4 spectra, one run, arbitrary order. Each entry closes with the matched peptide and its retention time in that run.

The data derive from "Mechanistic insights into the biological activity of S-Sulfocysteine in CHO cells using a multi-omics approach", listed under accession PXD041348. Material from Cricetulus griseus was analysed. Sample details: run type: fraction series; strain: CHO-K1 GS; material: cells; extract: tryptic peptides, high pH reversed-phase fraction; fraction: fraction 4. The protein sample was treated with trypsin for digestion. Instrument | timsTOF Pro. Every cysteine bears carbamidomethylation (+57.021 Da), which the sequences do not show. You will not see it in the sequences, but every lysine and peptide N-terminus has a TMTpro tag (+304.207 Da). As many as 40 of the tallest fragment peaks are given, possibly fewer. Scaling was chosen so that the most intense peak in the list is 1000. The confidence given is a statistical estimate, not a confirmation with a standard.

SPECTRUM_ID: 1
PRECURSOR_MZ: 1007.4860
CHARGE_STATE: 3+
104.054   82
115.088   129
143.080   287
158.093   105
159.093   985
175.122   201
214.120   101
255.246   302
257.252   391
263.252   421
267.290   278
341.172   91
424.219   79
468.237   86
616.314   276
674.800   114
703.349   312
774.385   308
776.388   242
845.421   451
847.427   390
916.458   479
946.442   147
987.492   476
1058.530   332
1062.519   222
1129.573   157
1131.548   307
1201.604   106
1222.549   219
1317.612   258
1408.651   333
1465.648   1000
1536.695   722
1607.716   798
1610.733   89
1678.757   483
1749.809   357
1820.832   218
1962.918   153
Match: GPADMASQCWGAAAAAAAAAAAASGGAQQR
Certainty: 0.98
Fragment assignments:
104.054  imm M
115.088  int AA-CO
143.080  int AA
158.093  y1-NH3
159.093  imm W
175.122  y1
214.120  int AAA
616.314  y6
703.349  y7
774.385  y8
776.388  b5
845.421  y9
847.427  b6
916.458  y10
987.492  y11
1058.530  y12
1062.519  b8
1129.573  y13
1222.549  b9
1465.648  b11
1536.695  b12
1607.716  b13
1678.757  b14
1749.809  b15
1820.832  b16
1962.918  b18
Eluted at 143.3 min

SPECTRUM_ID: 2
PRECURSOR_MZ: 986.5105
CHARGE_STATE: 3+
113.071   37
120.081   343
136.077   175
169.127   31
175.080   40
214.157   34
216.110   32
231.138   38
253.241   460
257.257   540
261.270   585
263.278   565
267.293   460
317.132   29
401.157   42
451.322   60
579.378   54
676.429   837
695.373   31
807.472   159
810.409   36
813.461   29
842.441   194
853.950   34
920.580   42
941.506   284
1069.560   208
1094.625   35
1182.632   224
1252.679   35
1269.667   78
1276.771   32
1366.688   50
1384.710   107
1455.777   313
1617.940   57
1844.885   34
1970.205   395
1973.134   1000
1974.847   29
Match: EFNFVQLSDAYSTGSSLMPQK
Certainty: 0.99
Fragment assignments:
120.081  imm F
136.077  imm Y
451.322  y1
579.378  y2
676.429  y3
695.373  b3
807.472  y4
842.441  b4
941.506  b5
1069.560  b6
1094.625  y7
1182.632  b7
1252.679  y9
1269.667  b8
1366.688  b9-H2O
1384.710  b9
Eluted at 156.6 min

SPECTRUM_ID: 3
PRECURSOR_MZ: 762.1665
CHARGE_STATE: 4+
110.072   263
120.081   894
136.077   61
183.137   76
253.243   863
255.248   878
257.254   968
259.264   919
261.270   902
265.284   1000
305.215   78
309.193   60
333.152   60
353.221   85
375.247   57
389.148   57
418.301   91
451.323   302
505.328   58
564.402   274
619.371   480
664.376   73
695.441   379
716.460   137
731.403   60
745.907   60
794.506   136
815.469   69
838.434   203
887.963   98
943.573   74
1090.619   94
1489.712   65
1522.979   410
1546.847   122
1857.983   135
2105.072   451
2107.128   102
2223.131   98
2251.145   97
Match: SINPLGGFVHYGEVTNDFVMLK
Certainty: 0.99
Fragment assignments:
110.072  imm H
120.081  imm F
136.077  imm Y
305.215  intact tag
451.323  y1
505.328  b2
564.402  y2
619.371  b3
695.441  y3
794.506  y4
838.434  b13 2+
887.963  b14 2+
1090.619  b8
1546.847  b12
1857.983  b15-H2O
2105.072  b17
Eluted at 164.7 min

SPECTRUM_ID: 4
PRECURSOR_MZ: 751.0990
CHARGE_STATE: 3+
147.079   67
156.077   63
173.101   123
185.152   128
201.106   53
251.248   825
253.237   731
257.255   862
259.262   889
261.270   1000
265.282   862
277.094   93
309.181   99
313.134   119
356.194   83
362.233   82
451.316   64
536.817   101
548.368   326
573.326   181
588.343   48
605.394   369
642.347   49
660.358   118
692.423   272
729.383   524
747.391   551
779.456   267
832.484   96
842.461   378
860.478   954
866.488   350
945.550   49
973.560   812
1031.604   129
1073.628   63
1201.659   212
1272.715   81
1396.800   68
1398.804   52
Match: GPGGSSLLVEALSSSGPK
Certainty: 0.99
Fragment assignments:
362.233  b1
451.316  y1
548.368  y2
573.326  b4
605.394  y3
642.347  b5-H2O
660.358  b5
692.423  y4
729.383  b6-H2O
747.391  b6
779.456  y5
832.484  a7
842.461  b7-H2O
860.478  b7
866.488  y6
973.560  b8
1201.659  b10
1272.715  b11
Eluted at 134.0 min